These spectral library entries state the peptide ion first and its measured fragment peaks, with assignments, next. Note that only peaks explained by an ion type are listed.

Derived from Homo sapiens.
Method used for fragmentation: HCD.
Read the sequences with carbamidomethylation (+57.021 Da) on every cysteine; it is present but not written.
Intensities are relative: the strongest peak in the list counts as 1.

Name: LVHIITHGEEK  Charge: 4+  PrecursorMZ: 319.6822
• {110.071, 0.93} [H immonium]
• {129.102, 0.52} [y1-H2O]
• {130.086, 0.26} [y1-NH3]
• {147.113, 0.31} [y1]
• {258.144, 0.30} [y2-H2O]
• {276.155, 0.31} [y2]
• {300.142, 0.27} [y5^2]
• {324.129, 0.12} [int. HGE]
• {350.218, 0.41} [b3]
• {350.666, 0.25} [y6^2]
• {355.188, 1.00} [y9^3]
• {364.234, 0.10} [int. HII]
• {387.186, 0.09} [y3-H2O]
• {388.211, 0.13} [y10^3]
• {407.207, 0.17} [y7^2]
• {425.177, 0.11} [int. THGE]
• {453.171, 0.10} [int. HGEE]
• {462.218, 0.69} [y4]
• {463.749, 0.18} [y8^2]
• {465.281, 0.12} [int. HIIT]
• {532.279, 0.12} [y9^2]
• {599.277, 0.38} [y5]
• {700.324, 0.60} [y6]
• {813.409, 0.29} [y7]
Est. probability: 99%